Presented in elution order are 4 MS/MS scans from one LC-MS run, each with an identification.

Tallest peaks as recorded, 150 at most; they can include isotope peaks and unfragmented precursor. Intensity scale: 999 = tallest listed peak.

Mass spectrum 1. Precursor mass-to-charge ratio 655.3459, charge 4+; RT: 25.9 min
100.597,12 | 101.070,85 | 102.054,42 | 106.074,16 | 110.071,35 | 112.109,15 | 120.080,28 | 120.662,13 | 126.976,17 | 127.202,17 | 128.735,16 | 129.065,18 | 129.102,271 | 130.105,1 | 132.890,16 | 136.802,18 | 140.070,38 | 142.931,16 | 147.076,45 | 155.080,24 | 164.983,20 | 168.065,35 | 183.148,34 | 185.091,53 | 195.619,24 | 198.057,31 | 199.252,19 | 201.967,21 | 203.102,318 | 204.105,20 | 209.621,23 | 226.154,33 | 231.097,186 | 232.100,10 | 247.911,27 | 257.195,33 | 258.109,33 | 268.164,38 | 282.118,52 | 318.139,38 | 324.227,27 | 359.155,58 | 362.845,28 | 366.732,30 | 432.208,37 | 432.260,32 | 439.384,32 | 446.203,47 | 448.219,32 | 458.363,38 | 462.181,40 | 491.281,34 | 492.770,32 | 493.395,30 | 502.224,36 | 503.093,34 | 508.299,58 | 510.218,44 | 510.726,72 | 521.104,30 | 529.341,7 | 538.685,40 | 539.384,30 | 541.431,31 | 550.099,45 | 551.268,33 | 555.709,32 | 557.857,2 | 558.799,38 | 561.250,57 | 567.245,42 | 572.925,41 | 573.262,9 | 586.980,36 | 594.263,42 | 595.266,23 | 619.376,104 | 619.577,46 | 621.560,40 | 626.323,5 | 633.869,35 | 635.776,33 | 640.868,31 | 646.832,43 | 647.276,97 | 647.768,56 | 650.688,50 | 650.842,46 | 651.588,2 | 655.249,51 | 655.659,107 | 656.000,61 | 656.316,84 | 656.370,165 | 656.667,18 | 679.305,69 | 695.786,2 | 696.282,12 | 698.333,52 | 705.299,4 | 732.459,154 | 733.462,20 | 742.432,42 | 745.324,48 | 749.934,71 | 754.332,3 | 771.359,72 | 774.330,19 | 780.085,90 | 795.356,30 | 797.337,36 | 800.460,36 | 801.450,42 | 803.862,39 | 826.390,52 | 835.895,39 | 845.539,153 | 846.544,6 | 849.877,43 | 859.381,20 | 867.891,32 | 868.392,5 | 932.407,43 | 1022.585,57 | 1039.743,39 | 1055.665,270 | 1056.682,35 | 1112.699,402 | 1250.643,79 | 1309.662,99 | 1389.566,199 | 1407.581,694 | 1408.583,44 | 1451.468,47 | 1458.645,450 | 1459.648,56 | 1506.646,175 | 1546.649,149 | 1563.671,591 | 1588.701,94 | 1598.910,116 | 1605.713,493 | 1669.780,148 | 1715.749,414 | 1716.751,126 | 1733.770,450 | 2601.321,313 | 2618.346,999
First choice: GSHTKHNEETGDNVGPLIIKKKDT
Reliability: 99%
Close rivals: none found
Calculated monoisotopic mass: 2617.3460 Da
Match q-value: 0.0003
Protein: CDGSH iron-sulfur domain-containing protein 1 (CISD1, Q3ZBU2)
Protein positions: 83-106
Marked peaks: 491.281 (y4) | 619.376 (y5 +K) | 732.459 (y6 +I) | 366.732 (y6^2) | 845.539 (y7 +I) | 1055.665 (y9 +PL) | 1112.699 (y10 +G) | 1598.910 (y15) | 282.118 (b3 +GSH) | 446.203 (b8^2) | 510.726 (b9^2 +E) | 561.250 (b10^2 +T) | 647.276 (b12^2 +GD) | 1407.581 (b13 +N) | 1506.646 (b14 +V) | 1563.671 (b15 +G) | 102.054 (y1-H2O) | 1389.566 (b13-H2O) | 695.786 (b13-NH3^2) | 1546.649 (b15-NH3) | 650.842 (prec-H2O^4) | 2618.346 (prec) | 268.164 (int GPL) | 324.227 (int PLI) | 110.071 (imm. H) | 733.462 (y6 iso1) | 846.544 (y7 iso1) | 1408.583 (b13 iso1)

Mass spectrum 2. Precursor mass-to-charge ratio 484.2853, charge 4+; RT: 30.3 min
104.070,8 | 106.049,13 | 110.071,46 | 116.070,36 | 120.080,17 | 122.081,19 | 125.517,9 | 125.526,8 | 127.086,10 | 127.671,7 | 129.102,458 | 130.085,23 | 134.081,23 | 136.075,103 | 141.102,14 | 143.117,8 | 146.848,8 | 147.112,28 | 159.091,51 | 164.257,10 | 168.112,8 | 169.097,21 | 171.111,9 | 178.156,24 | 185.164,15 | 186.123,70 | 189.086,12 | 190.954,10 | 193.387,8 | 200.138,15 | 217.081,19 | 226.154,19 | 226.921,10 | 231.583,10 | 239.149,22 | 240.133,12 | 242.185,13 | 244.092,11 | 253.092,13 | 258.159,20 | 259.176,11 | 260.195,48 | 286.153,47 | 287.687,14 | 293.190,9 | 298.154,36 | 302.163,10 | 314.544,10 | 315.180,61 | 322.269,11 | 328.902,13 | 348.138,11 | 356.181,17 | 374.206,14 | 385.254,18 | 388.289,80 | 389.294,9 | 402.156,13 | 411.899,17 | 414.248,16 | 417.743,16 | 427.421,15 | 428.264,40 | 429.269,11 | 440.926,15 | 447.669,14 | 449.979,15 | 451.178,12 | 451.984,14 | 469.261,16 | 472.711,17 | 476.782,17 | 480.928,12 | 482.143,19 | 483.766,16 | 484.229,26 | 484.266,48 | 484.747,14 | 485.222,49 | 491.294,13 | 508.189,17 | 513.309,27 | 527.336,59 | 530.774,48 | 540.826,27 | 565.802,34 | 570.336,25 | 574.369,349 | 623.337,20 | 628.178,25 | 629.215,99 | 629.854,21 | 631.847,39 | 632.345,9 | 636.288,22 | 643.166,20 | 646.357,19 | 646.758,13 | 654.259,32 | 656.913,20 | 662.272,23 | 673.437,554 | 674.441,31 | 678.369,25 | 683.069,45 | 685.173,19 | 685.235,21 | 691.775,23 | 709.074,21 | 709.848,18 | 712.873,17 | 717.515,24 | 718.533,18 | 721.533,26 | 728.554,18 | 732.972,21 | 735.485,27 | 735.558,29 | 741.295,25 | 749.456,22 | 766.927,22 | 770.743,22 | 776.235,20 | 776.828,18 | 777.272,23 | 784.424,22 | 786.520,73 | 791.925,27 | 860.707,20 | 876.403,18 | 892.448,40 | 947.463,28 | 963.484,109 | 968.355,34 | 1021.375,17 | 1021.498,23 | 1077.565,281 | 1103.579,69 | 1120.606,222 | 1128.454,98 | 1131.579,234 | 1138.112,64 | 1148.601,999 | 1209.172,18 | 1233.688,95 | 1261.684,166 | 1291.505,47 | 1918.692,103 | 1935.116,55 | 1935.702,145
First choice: GKAKYKASENAIVWKIK
Reliability: 99%
Close rivals: none found
Calculated monoisotopic mass: 1933.1149 Da
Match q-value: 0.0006
Protein: AP-2 complex subunit mu (AP2M1, Q3ZC13)
Protein positions: 340-356
Marked peaks: 147.112 (y1 +K) | 260.195 (y2 +I) | 388.289 (y3 +K) | 574.369 (y4 +W) | 287.687 (y4^2) | 673.437 (y5 +V) | 786.520 (y6 +I) | 629.854 (y11^2) | 186.123 (b2 +GK) | 385.254 (b4 +AK) | 417.743 (b8^2) | 1077.565 (b10 +EN) | 1148.601 (b11 +A) | 1261.684 (b12 +I) | 129.102 (y1-H2O) | 130.085 (y1-NH3) | 242.185 (y2-H2O) | 766.927 (y13-NH3^2) | 168.112 (b2-H2O) | 169.097 (b2-NH3) | 239.149 (b3-H2O) | 240.133 (b3-NH3) | 120.080 (b3-H2O^2) | 530.774 (b10-NH3^2) | 1131.579 (b11-NH3) | 565.802 (b11-H2O^2) | 1120.606 (a11) | 1233.688 (a12) | 189.086 (int SE-CO) | 200.138 (int KA) | 217.081 (int SE) | 244.092 (int EN) | 258.159 (int VW-CO) | 286.153 (int VW) | 315.180 (int WK) | 414.248 (int VWK) | 428.264 (int WKI) | 491.294 (int KAKY) | 136.075 (imm. Y) | 159.091 (imm. W) | 389.294 (y3 iso1) | 429.269 (int WKI iso1) | 674.441 (y5 iso1)

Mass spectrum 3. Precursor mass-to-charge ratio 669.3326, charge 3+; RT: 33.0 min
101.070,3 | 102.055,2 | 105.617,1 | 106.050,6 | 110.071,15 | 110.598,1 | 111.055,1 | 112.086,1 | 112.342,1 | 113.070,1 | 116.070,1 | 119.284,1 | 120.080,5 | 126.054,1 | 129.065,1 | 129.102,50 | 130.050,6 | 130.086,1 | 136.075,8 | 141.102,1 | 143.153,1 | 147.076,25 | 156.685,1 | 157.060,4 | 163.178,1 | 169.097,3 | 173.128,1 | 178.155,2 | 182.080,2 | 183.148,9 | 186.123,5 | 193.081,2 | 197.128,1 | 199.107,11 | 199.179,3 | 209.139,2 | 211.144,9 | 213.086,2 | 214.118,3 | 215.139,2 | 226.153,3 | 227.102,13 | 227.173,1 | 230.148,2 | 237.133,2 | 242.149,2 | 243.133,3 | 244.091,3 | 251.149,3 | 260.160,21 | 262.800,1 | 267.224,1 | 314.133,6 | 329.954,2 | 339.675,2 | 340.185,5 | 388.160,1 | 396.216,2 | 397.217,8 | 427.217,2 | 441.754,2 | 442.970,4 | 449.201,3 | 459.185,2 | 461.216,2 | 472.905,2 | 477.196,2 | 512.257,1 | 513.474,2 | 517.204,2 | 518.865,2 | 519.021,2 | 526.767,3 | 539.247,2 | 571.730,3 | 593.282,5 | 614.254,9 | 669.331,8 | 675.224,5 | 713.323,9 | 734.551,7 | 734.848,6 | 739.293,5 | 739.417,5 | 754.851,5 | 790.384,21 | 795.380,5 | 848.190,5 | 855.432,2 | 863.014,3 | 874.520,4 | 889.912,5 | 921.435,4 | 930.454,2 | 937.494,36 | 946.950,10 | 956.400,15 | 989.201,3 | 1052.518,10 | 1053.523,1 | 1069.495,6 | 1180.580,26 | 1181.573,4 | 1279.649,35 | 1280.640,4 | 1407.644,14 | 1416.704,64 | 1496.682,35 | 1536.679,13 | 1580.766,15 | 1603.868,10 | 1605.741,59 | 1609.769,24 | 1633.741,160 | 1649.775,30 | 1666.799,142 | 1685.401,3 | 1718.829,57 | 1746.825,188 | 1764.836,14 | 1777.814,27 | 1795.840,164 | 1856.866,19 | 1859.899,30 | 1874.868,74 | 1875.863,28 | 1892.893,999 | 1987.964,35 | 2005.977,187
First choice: IPESYHVQDNGRNVHLQ
Reliability: 99%
Close rivals: none found
Calculated monoisotopic mass: 2004.9766 Da
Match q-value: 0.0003
Protein: Ankyrin repeat domain 13A (ANKRD13A, F1N545)
Protein positions: 466-482
Marked peaks: 147.076 (y1 +Q) | 260.160 (y2 +L) | 397.217 (y3 +H) | 937.494 (y8) | 1052.518 (y9 +D) | 526.767 (y9^2) | 1180.580 (y10 +Q) | 1279.649 (y11 +V) | 1416.704 (y12 +H) | 790.384 (y13^2 +Y) | 1666.799 (y14 +S) | 1795.840 (y15 +E) | 1892.893 (y16 +P) | 946.950 (y16^2) | 211.144 (b2 +IP) | 340.185 (b3 +E) | 427.217 (b4 +S) | 1069.495 (b9) | 1609.769 (b14) | 1746.825 (b15 +H) | 1859.899 (b16 +L) | 930.454 (b16^2) | 129.065 (y1-H2O) | 130.050 (y1-NH3) | 242.149 (y2-H2O) | 243.133 (y2-NH3) | 1649.775 (y14-NH3) | 889.912 (y15-NH3^2) | 1874.868 (y16-H2O) | 183.148 (a2) | 1718.829 (a15) | 669.331 (prec^3) | 2005.977 (prec) | 186.123 (int NV-CO) | 199.107 (int PE-CO) | 209.139 (int HV-CO) | 214.118 (int NV) | 227.102 (int PE) | 237.133 (int HV) | 244.091 (int QD) | 251.149 (int HL) | 314.133 (int PES) | 388.160 (int SYH) | 477.196 (int PESY) | 517.204 (int ESYH) | 614.254 (int PESYH) | 713.323 (int PESYHV) | 101.070 (imm. Q) | 102.055 (imm. E) | 110.071 (imm. H) | 112.086 (imm. R-NH3) | 136.075 (imm. Y) | 1053.523 (y9 iso1) | 1875.863 (y16-H2O iso1)

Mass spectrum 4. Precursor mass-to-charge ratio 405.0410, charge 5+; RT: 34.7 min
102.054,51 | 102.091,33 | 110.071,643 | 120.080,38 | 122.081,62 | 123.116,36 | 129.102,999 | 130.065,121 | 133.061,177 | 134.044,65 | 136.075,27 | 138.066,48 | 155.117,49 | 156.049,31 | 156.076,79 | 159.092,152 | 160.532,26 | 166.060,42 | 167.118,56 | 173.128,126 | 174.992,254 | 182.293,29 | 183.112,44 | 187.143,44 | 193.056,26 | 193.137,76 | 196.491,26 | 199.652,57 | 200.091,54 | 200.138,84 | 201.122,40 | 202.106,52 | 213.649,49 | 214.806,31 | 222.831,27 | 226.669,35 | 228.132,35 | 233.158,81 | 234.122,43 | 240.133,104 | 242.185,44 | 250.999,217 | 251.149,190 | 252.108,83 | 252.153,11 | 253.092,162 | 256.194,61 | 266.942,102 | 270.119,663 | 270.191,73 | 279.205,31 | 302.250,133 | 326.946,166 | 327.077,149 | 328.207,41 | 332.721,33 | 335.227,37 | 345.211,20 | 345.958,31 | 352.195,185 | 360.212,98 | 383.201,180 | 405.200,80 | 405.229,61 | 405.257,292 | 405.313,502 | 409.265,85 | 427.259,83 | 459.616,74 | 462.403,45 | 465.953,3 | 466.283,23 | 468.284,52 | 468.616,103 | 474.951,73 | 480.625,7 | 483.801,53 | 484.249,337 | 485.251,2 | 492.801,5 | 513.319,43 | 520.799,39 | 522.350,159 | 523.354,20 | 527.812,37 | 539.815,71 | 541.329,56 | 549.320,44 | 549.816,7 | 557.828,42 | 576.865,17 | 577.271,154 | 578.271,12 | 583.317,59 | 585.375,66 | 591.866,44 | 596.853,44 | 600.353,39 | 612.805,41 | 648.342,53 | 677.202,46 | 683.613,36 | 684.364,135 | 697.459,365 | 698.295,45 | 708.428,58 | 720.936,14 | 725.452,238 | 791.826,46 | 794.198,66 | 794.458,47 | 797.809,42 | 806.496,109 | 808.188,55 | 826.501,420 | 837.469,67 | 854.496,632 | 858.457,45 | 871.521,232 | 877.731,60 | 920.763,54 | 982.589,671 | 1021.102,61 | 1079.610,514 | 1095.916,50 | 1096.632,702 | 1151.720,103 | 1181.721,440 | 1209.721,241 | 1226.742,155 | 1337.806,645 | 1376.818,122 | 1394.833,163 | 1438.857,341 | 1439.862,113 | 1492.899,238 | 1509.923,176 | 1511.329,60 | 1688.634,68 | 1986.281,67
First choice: RRLIWEKNLKTVTLHN
Reliability: 99%
Close rivals: none found
Calculated monoisotopic mass: 2020.1694 Da
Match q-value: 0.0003
Protein: Cathepsin S (CTSS, P25326)
Protein positions: 48-63
Marked peaks: 133.061 (y1 +N) | 270.119 (y2 +H) | 383.201 (y3 +L) | 484.249 (y4 +T) | 583.317 (y5 +V) | 684.364 (y6 +T) | 213.649 (b3^2 +RRL) | 270.191 (b4^2 +I) | 725.452 (b5 +W) | 854.496 (b6 +E) | 982.589 (b7 +K) | 1096.632 (b8 +N) | 1209.721 (b9 +L) | 1337.806 (b10 +K) | 1438.857 (b11 +T) | 513.319 (b12^3 +V) | 252.108 (y2-H2O) | 253.092 (y2-NH3) | 409.265 (b3-NH3) | 522.350 (b4-NH3) | 708.428 (b5-NH3) | 837.469 (b6-NH3) | 1079.610 (b8-NH3) | 539.815 (b8-H2O^2) | 596.853 (b9-NH3^2) | 697.459 (a5) | 826.501 (a6) | 1181.721 (a9) | 173.128 (int TV-CO) | 183.112 (int TV-H2O) | 200.138 (int NL-CO) | 201.122 (int TV) | 228.132 (int NL) | 242.185 (int LK) | 251.149 (int LH) | 352.195 (int TLH) | 102.054 (imm. E) | 110.071 (imm. H) | 159.092 (imm. W) | 252.153 (int LH iso1) | 485.251 (y4 iso1) | 523.354 (b4-NH3 iso1) | 1439.862 (b11 iso1)

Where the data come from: The analysed material came from Bos taurus. No enzymatic digestion preceded the measurement of these peptides.